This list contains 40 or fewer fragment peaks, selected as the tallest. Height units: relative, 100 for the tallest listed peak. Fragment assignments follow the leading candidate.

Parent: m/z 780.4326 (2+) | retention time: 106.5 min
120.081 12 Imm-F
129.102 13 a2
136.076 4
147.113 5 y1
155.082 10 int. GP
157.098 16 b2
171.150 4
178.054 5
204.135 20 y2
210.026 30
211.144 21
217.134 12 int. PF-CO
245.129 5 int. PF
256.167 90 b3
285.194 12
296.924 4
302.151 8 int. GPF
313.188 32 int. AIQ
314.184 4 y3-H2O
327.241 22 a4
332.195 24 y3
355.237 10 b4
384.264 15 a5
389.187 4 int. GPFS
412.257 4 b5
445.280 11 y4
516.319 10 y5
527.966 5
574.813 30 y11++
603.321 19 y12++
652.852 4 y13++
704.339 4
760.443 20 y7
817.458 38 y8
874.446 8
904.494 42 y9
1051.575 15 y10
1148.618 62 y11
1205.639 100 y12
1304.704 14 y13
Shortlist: {"VGVVGPFSGPFAIQGK": "75%", "VGVVGPFSGPFALQGK": "20%"}
Measured neutral mass: 1558.851 Da

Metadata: Protease: trypsin. The instrument used was Q Exactive.